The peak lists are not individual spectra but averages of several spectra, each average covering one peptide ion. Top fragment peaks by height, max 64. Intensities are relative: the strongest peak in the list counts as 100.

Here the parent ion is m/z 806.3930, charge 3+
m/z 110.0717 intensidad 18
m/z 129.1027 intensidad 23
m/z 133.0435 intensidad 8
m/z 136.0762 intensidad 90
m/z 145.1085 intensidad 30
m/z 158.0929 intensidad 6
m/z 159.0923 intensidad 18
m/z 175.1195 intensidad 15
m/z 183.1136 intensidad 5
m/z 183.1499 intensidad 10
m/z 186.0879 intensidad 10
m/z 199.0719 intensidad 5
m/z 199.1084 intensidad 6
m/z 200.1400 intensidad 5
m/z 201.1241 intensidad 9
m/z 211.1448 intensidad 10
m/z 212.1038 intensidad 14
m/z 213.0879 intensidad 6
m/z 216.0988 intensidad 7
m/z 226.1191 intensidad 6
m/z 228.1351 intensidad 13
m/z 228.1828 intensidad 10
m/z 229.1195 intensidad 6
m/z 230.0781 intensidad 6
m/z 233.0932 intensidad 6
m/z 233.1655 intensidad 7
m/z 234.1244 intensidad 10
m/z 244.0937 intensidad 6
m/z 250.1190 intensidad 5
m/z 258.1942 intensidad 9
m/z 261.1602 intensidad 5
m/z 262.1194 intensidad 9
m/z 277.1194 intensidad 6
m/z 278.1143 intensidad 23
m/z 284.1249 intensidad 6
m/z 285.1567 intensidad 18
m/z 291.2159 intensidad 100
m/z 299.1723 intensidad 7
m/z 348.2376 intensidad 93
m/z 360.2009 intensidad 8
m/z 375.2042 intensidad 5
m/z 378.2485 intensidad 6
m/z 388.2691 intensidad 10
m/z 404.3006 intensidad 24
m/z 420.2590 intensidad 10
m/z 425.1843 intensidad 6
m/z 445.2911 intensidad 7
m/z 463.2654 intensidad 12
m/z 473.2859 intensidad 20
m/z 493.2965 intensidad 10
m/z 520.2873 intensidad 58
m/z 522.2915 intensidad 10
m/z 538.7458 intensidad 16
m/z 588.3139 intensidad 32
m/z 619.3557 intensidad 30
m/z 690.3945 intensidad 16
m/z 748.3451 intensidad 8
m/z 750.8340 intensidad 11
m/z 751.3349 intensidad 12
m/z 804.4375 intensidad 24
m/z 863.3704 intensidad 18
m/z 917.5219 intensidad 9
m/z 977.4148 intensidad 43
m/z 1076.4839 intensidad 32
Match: (itraq4)-TNLDC(cam)DNVYNFLNAVGDGK(itraq4)
Confidence: 99%
Other contenders: none
PTMs: an iTRAQ 4-plex tag on the N-terminus, carbamidomethylation on C5 and an iTRAQ 4-plex tag on K19
Elemental formula: C98[13C]6H161N27[15N]2O35S
Theoretical neutral mass: 2416.1573 Da
Matched peaks: {"imm C(cam)": 133.0435, "imm Y": 136.0762, "whole tag": 145.1085, "int(NA-CO)": 158.0929, "int(NA)": 186.0879, "int(NL-CO)": 200.1400, "int(LD-CO)": 201.1241, "int(NL)": 228.1351, "int(LD)": 229.1195, "int(DN)": 230.0781, "int(FL-CO)": 233.1655, "int(NF-CO)": 234.1244, "int(YN-CO)": 250.1190, "int(FL)": 261.1602, "int(NF)": 262.1194, "int(YN)": 278.1143, "int(NAV)": 285.1567, "y_1": 291.2159, "int(LNA)": 299.1723, "y_2": 348.2376, "b_2": 360.2009, "int(NFL)": 375.2042, "int(YNF)": 425.1843, "a_3": 445.2911, "y_3": 463.2654, "b_3": 473.2859, "y_4": 520.2873, "b_4": 588.3139, "y_5": 619.3557, "y_6": 690.3945, "b_5": 748.3451, "y_7": 804.4375, "b_6": 863.3704, "y_8": 917.5219, "b_7": 977.4148, "b_8": 1076.4839}

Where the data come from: The sample under study is from Plasmodium falciparum. Precursors were fragmented using HCD.